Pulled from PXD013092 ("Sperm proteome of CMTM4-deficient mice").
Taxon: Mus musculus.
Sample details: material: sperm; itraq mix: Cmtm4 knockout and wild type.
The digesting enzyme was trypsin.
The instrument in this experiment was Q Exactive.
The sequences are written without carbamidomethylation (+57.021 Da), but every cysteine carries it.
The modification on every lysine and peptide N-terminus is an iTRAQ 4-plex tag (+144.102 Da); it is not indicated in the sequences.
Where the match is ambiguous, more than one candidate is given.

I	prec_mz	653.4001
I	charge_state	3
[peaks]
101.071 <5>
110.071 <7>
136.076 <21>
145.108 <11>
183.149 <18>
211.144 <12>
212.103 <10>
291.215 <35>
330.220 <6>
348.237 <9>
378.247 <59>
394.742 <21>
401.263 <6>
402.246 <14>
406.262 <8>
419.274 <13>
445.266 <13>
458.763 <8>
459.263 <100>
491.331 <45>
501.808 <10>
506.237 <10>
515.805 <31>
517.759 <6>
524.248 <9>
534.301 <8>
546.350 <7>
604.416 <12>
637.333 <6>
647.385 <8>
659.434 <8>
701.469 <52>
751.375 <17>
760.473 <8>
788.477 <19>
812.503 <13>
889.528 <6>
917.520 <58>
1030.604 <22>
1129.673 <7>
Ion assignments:
291.215 y1
378.247 y2
491.331 y3
604.416 y4
701.469 y5
546.350 b2
659.434 b3
330.220 b3 2+
788.477 b4
394.742 b4 2+
917.520 b5
459.263 b5 2+
1030.604 b6
515.805 b6 2+
1129.673 b7
812.503 y6-NH3
406.262 y6-H2O 2+
889.528 a5
183.149 PI-CO internal
211.144 PI internal
101.071 immonium Q
145.108 whole tag
Top hit: KELEEIVQPIISK
Estimated confidence: firm, 99%
Monoisotopic mass: 1957.1825 Da
Backbone bonds with an ion: 11 of 12
From protein: Endoplasmic reticulum chaperone BiP (Hspa5, P20029)
Taxon: Mus musculus
Residues whose order the peaks leave open: K1-E2